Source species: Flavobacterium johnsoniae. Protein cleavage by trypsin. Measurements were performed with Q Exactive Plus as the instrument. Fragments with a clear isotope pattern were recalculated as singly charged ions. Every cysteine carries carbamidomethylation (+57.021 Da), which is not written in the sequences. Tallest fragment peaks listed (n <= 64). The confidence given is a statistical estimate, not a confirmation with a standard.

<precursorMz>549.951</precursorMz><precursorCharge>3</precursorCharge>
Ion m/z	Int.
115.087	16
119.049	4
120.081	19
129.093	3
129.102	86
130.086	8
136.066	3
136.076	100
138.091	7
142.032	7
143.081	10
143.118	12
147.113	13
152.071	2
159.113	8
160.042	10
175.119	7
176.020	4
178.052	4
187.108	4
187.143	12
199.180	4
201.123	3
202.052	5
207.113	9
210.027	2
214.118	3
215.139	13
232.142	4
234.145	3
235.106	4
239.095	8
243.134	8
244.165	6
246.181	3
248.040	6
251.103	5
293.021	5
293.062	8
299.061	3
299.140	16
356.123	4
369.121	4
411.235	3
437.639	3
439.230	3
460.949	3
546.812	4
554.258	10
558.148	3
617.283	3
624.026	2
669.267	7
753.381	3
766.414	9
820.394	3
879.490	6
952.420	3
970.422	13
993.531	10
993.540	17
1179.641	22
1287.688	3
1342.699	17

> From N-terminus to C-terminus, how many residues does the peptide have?
Its length is 14 residues.

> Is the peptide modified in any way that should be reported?
The answer is no.

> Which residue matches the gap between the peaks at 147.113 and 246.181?
Taking the difference yields 99.068, in agreement with valine (V), residue mass 99.068.

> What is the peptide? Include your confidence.
AAYYSVNIDKYNVK
How sure: high

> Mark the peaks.
115.087: a2, 129.102: y1-H2O, 130.086: y1-NH3, 136.076: imm. Y, 143.081: b2, 147.113: y1, 246.181: y2, 546.812: y9^2, 753.381: y12^2, 766.414: y6, 879.490: y7, 993.540: y8, 1179.641: y10, 1342.699: y11